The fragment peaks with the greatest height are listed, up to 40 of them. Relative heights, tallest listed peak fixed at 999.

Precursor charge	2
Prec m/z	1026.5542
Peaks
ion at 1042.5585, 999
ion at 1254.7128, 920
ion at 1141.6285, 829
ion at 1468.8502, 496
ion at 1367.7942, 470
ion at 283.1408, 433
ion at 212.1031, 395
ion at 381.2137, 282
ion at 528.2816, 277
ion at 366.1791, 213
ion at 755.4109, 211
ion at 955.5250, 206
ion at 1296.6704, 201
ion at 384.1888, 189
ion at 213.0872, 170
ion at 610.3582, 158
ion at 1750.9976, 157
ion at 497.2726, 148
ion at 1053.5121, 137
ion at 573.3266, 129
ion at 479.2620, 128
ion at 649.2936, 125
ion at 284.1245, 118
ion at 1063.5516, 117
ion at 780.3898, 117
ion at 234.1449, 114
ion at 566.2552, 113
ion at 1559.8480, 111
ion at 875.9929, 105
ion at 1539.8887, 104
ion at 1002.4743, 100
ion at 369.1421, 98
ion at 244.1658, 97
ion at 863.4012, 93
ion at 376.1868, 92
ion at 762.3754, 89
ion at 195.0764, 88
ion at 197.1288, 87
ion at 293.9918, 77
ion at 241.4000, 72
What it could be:
* ETAPNATLLVSSLNLFFSK 99%
Calculated mass: 2051.0939 Da | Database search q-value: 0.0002 | From protein: Midasin (MDN1, Q12019) | Protein positions: 3423-3441 | Protein's organism: Saccharomyces cerevisiae | Observed mass: 2051.094 Da
Peaks accounted for:
ion	m/z
int. PN	212.1031
b2-H2O	213.0872
y2	234.1449
int. APN	283.1408
b3-H2O	284.1245
y3	381.2137
int. TAPN	384.1888
int. PNATL	497.2726
y4	528.2816
b6-H2O	566.2552
int. PNATLL	610.3582
y6	755.4109
b8-H2O	780.3898
y16(2+)	875.9929
y8	955.5250
y9	1042.5585
y10	1141.6285
y11	1254.7128
y12	1367.7942
y13	1468.8502
y14	1539.8887
y16	1750.9976

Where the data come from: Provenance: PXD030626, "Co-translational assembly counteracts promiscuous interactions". Biological source: Saccharomyces cerevisiae. Digested with trypsin. The instrument in this experiment was Orbitrap Fusion Lumos. Fragment m/z values are singly charged equivalents where a charge could be assigned, and as recorded otherwise.